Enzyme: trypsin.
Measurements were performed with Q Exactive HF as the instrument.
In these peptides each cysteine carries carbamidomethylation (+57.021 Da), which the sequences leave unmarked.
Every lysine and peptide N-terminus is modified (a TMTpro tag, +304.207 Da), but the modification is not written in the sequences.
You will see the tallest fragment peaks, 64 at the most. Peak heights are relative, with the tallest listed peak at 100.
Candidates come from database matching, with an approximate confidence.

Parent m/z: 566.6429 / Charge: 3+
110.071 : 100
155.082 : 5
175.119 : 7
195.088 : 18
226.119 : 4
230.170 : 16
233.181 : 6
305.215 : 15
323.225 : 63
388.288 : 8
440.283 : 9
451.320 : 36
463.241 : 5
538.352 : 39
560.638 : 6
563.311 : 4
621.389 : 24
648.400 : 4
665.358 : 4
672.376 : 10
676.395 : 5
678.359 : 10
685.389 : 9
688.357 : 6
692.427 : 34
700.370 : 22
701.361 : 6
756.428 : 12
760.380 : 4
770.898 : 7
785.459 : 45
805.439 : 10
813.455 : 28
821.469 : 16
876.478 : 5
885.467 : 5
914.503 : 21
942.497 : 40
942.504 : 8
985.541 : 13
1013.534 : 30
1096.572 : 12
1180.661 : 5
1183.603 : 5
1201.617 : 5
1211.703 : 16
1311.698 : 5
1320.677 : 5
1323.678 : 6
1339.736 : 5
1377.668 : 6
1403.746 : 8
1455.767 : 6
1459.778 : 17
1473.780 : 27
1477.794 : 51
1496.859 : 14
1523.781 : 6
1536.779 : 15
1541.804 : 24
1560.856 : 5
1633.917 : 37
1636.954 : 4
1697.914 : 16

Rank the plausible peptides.
HGSNLEAM(ox)SK
Match confidence: 0.99
Other possibilities: none in contention

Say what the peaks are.
  451.32 y(1) +K
  538.35 y(2) +S
  685.39 y(3) +M(ox)
  756.43 y(4) +A
  885.47 y(5) +E
  700.37 b(4)
  813.46 b(5) +L
  942.50 b(6) +E
  1013.53 b(7) +A
  621.39 y(3)-CH4SO
  692.43 y(4)-CH4SO
  821.47 y(5)-CH4SO
  463.24 b(6)-NH3²⁺
  1096.57 b(8)-CH4SO
  1183.60 b(9)-CH4SO
  672.38 a(4)
  785.46 a(5)
  914.50 a(6)
  985.54 a(7)
  560.64 p-H2O³⁺
  1697.91 p
  110.07 immonium H
  305.22 cleaved tag

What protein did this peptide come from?
Acetyl-CoA acetyltransferase, cytosolic (Acat2, Q5XI22), residues 224 to 233; the same sequence is also encoded elsewhere (other genes: 4).

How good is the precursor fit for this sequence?
Error in ppm: +0.3 (calculated m/z 566.6427).

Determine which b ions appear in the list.
b4, b5, b6 and b7.

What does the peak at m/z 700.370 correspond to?
For m/z 700.370, the assignment is b(4): the first 4 residues (HGSN), charge 1+.